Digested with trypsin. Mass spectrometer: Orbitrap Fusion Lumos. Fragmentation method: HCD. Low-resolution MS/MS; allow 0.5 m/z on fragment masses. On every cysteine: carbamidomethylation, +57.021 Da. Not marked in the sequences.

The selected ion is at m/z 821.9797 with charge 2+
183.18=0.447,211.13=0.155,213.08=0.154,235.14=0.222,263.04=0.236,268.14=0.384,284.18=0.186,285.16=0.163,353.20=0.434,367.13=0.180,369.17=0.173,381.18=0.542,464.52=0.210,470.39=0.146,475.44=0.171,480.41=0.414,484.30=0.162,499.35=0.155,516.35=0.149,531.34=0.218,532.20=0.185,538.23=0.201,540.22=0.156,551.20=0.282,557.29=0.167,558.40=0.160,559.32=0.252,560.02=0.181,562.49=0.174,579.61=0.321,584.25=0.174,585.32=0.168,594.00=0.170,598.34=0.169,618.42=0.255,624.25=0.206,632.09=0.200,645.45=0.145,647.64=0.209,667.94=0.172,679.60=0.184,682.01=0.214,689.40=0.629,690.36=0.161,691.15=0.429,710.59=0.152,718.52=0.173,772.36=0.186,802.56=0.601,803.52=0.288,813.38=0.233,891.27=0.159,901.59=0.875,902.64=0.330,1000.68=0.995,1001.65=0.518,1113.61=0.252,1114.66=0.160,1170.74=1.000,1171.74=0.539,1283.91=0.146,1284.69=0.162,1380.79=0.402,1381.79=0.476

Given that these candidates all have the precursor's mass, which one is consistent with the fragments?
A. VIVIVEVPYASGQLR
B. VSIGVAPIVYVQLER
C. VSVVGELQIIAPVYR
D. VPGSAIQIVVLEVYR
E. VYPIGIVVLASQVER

Select E (VYPIGIVVLASQVER).

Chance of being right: 0.99
Marked peaks: 235.14 (a(2)), 531.34 (y(4)), 618.42 (y(5)), 689.40 (y(6)), 690.36 (y(6) isotope), 691.15 (y(13) 2+), 802.56 (y(7)), 803.52 (y(7) isotope), 901.59 (y(8)), 902.64 (y(8) isotope), 1000.68 (y(9)), 1001.65 (y(9) isotope), 1113.61 (y(10)), 1114.66 (y(10) isotope), 1170.74 (y(11)), 1171.74 (y(11) isotope), 1283.91 (y(12)), 1380.79 (y(13))